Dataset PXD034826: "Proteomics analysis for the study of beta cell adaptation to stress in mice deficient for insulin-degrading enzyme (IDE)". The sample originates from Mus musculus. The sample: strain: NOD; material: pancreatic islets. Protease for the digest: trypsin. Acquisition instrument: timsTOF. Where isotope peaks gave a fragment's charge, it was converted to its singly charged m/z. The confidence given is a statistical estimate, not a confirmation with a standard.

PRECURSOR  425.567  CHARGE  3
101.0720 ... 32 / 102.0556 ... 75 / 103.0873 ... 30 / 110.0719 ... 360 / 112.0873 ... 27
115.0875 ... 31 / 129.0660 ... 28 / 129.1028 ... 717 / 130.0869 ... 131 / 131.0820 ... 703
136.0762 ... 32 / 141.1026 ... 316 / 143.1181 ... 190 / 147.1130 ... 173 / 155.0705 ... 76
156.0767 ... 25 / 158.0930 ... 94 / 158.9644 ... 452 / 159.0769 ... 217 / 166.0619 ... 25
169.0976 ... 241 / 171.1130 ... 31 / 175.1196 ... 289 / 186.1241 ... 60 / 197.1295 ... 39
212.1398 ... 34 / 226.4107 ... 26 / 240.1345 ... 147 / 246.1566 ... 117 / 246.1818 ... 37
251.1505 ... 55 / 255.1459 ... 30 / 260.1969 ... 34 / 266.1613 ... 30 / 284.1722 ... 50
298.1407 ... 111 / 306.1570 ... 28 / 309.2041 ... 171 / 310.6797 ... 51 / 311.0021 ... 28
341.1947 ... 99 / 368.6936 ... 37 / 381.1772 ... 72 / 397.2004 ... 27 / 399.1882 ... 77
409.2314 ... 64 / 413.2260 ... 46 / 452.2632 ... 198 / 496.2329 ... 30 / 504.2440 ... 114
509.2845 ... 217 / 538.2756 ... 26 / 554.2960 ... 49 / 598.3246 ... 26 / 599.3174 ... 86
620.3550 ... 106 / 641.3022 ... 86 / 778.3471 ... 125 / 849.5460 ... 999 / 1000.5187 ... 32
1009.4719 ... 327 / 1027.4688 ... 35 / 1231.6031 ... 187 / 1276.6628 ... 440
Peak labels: {"y1+": 147.1130, "y2+": 284.1722, "y4+": 452.2632, "y6+": 620.3550, "y6++": 310.6797, "b1+": 129.0660, "b5+": 554.2960, "y1-H2O+": 129.1028, "y1-NH3+": 130.0869, "y2-H2O+": 266.1613, "y10-H2O+": 1000.5187, "b2-NH3+": 240.1345, "b3-NH3++": 169.0976, "a1+": 101.0720, "Imm-E": 102.0556, "Imm-H": 110.0719}
Call: (+57.02)-AKPAETPAPAHK - 30% or AK(+57.02)PAETPAPAHK - 5%
These differ only in where the modification sits.